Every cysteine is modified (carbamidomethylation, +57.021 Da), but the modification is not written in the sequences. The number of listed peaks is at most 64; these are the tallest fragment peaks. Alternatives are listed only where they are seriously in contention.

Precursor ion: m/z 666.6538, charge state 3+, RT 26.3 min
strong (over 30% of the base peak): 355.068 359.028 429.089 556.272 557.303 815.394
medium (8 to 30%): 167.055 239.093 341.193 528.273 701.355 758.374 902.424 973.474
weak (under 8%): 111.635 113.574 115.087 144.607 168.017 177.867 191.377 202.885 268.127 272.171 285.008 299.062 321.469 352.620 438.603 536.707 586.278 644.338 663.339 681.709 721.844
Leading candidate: PSSGNIPSSPTASGGGSPTSPR
Posterior probability: 90%
Other possibilities: nothing close
Formula: C81H132N26O33
Calculated mass: 1996.9450 Da
Intensity explained: 45%
Protein's organism: Homo sapiens
Order not fixed by the main ion series: P1-I6, P7-S9, P10-T11, P18-S20, P21-R22
Fragment assignments: 272.171 y2, 557.303 y5, 644.338 y6, 701.355 y7, 758.374 y8, 815.394 y9, 902.424 y10, 973.474 y11, 586.278 y13^2, 721.844 y16^2, 556.272 b6, 341.193 y3-H2O, 528.273 a6

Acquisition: Taxonomy: Homo sapiens. Proteolysis was carried out with trypsin. Fragmentation | HCD.